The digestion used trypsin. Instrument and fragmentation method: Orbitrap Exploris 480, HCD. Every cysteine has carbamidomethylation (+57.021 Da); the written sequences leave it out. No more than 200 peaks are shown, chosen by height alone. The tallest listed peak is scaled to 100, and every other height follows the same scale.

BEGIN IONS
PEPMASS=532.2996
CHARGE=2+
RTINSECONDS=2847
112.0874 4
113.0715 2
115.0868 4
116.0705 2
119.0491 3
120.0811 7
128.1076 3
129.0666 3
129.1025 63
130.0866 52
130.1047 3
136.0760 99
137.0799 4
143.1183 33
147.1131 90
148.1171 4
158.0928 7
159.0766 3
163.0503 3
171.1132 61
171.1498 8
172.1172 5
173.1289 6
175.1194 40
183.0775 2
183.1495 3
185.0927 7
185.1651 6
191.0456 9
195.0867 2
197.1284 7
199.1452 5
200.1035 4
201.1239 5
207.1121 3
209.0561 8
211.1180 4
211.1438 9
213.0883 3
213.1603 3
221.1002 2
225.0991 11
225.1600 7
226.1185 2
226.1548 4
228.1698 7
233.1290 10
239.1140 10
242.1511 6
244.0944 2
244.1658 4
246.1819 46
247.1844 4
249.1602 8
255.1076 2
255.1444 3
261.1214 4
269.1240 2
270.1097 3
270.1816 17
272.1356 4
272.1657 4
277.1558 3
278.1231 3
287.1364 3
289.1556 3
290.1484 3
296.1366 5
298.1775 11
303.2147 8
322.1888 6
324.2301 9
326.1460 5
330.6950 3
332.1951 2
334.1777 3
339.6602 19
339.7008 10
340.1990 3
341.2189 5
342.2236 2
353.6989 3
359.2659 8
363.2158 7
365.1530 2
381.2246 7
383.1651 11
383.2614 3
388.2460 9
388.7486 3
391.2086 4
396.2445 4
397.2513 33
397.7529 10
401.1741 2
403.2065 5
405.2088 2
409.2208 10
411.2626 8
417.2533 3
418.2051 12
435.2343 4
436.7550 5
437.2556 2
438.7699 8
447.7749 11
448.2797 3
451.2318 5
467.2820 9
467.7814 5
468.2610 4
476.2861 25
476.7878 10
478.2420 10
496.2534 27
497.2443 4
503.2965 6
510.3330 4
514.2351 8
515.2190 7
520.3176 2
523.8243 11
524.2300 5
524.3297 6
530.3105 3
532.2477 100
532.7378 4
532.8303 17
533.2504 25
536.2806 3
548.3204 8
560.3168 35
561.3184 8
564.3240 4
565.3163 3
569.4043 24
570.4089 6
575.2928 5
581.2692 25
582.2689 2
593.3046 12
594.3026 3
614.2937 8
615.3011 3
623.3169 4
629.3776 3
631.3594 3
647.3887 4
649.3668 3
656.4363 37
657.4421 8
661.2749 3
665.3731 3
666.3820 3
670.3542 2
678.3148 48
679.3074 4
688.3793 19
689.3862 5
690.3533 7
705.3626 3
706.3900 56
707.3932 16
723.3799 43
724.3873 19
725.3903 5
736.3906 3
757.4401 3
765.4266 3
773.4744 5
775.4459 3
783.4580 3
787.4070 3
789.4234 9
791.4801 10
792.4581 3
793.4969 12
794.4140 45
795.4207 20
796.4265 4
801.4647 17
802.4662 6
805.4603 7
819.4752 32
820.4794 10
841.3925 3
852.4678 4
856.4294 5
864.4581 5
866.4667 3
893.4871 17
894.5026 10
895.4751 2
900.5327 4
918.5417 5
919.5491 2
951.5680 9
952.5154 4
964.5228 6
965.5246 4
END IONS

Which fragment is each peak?
  112.09 imm(R-17)
  136.08 imm(Y)
  137.08 imm(Y) isotope
  143.12 a2
  158.09 y1-17
  171.11 b2
  172.12 b2 isotope
  175.12 y1
  242.15 int AVA
  270.18 b3
  287.14 int GGTA
  334.18 int VAY
  341.22 b4
  342.22 b4 isotope
  503.30 y5
  560.32 y6
  561.32 y6 isotope
  705.36 y7-18
  723.38 y7
  724.39 y7 isotope
  725.39 y7 2nd isotope
  794.41 y8
  795.42 y8 isotope
  796.43 y8 2nd isotope
  893.49 y9
  964.52 y10
  965.52 y10 isotope

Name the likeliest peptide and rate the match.
VAVAYGGTAVR
Conf.: confident, 99%
Likely co-fragmented peptide: IGTHSPLIVK [z=2] - y1 147.11, y2 246.18, y3 359.27, b4 409.22, b5 496.25, y5 569.40, b6 593.30, y6 656.44, b7 706.39, y7 793.50, b8 819.48, b9 918.54, y9 951.57